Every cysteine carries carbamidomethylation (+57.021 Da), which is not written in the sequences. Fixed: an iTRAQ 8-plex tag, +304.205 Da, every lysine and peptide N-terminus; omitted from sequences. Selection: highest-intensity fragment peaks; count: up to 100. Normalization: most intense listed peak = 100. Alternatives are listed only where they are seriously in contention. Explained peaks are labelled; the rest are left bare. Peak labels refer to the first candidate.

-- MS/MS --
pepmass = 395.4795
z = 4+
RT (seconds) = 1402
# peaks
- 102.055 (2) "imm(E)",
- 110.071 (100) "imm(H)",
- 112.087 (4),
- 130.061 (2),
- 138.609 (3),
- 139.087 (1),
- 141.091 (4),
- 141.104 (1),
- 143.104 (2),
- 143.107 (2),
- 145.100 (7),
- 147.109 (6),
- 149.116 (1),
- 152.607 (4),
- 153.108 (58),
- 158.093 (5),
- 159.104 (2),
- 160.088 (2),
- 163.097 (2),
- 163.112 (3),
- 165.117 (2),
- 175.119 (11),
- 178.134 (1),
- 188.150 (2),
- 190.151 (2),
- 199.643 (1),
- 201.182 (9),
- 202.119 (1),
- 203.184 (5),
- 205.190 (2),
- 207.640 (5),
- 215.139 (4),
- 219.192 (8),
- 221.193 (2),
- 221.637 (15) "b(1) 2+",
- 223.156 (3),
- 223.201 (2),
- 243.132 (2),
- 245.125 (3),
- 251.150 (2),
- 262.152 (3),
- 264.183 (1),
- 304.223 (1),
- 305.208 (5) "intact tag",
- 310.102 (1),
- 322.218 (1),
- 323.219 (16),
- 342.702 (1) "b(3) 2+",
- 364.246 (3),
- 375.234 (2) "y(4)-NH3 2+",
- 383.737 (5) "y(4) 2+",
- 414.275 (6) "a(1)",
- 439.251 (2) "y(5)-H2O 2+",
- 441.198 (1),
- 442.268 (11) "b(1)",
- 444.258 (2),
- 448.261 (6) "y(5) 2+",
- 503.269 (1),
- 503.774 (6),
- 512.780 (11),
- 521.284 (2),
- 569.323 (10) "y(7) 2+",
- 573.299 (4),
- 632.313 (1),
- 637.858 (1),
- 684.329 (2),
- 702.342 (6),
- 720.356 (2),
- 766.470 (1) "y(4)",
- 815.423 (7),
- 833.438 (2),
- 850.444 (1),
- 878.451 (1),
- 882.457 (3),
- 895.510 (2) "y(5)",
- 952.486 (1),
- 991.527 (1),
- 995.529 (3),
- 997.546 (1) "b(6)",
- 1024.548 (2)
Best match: HEIELAMK, 0.65
Measured neutral mass: 1577.889 Da

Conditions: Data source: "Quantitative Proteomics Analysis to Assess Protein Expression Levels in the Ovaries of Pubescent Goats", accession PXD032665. The sample derives from Capra hircus. Sample conditions: strain: Anhui white goat; material: ovary; itraq mix: prepubertal and pubertal ovaries. For digestion, trypsin was used. The peptides were measured on Q Exactive HF.